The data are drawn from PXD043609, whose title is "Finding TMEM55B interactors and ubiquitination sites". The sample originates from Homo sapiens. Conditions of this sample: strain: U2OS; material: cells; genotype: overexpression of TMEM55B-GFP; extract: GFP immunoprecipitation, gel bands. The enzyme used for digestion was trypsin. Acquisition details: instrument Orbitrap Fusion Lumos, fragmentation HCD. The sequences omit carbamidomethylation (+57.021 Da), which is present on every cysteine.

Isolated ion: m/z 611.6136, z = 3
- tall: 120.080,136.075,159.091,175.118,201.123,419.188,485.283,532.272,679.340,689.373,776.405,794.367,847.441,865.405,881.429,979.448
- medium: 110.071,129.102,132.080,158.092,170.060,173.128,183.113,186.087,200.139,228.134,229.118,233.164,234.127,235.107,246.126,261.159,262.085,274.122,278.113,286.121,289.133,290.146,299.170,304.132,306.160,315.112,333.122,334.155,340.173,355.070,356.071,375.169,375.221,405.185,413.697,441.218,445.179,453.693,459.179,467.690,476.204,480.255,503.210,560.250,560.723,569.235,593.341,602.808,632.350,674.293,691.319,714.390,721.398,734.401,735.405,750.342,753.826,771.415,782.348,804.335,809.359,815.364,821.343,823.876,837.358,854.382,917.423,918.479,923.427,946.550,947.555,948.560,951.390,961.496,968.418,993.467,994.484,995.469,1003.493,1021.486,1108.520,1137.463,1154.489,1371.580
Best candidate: WFKDNYNADFLEDR
Confidence: high, 99%
Chemical formula: C84H113N21O26
Calculated mass: 1831.8166 Da
Mass error: +1.3 ppm
Backbone bonds with an ion: 12 of 13
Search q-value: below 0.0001
Source protein: Sorting nexin-16 (SNX16, P57768)
Residues whose order the peaks leave open: D4-N5
Peak annotations: y1 = 175.118, y2 = 290.146, y3 = 419.188, y4 = 532.272, y5 = 679.340, y5(2+) = 340.173, y6 = 794.367, y7 = 865.405, y8 = 979.448, y11 = 1371.580, y12(2+) = 750.342, y13(2+) = 823.876, b2 = 334.155, b5 = 691.319, b6 = 854.382, b7 = 968.418, b9 = 1154.489, y1-17 = 158.092, y13-17(2+) = 815.364, b4-17 = 560.250, b5-17 = 674.293, b6-17 = 837.358, b7-17(2+) = 476.204, b9-17 = 1137.463, b9-17(2+) = 569.235, b13-17(2+) = 821.343, a2 = 306.160, int(NA) = 186.087, int(FL-28) = 233.164, int(FL) = 261.159, int(NY) = 278.113, imm(F) = 120.080, imm(Y) = 136.075, imm(W) = 159.091